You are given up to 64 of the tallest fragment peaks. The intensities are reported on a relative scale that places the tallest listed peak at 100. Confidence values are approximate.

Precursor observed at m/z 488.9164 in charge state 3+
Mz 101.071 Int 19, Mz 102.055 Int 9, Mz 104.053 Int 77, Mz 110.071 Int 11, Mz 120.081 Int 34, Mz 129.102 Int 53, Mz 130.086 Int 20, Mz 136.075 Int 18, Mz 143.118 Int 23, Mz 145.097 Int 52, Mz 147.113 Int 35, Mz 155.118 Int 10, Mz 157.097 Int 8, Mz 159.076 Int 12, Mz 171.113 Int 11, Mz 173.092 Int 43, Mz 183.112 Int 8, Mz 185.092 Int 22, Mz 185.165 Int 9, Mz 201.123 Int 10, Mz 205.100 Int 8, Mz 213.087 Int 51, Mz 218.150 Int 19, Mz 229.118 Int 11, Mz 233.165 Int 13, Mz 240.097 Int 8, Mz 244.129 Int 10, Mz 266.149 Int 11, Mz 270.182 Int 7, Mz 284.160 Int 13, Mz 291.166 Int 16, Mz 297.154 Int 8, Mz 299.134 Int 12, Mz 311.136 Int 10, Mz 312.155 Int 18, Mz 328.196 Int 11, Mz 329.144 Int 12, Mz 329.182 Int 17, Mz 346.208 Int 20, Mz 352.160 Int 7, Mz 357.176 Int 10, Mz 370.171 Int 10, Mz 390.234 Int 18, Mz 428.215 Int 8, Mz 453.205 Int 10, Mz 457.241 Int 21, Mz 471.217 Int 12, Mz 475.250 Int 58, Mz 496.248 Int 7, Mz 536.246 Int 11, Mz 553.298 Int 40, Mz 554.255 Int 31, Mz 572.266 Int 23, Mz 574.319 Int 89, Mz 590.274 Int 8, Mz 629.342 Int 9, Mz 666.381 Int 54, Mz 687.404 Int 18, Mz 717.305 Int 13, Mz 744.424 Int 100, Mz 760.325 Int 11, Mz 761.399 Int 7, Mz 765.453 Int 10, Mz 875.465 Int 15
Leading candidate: TAASGTTMGLVEQAK [0.99]
Chemical formula: C60H105N17O23S
Monoisotopic mass: 1463.7290 Da
Bond coverage: 10 of 14
Peptide ends: one end was not made by the enzyme
Stretches of unproven order: T1-A2, S4-T7
Explained peaks: 101.071 Q immonium, 102.055 E immonium, 104.053 M immonium, 129.102 y1-H2O, 130.086 y1-NH3, 143.118 GL-CO internal, 145.097 a2, 147.113 y1, 159.076 AS internal, 171.113 GL internal, 173.092 b2, 201.123 y2-NH3, 218.150 y2, 229.118 VE internal, 244.129 b3, 270.182 GLV internal, 311.136 EQA-H2O internal, 328.196 y3-H2O, 329.144 EQA internal, 329.182 y3-NH3, 346.208 y3, 357.176 VEQ internal, 370.171 b5-H2O, 428.215 VEQA internal, 457.241 y4-H2O, 471.217 b6-H2O, 475.250 y4, 572.266 b7-H2O, 574.319 y5, 590.274 b7, 687.404 y6, 744.424 y7, 760.325 b9-H2O, 875.465 y8

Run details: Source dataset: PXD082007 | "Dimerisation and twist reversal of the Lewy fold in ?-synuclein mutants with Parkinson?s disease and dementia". Sample: Homo sapiens. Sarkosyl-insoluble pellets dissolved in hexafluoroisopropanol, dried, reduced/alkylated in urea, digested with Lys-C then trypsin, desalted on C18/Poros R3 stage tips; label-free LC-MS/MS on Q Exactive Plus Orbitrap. Experimental condition: material: brain; extract: sarkosyl-insoluble fraction; method: label-free LC-MS/MS, Q Exactive Plus. Digested with trypsin. The fragments were produced by HCD.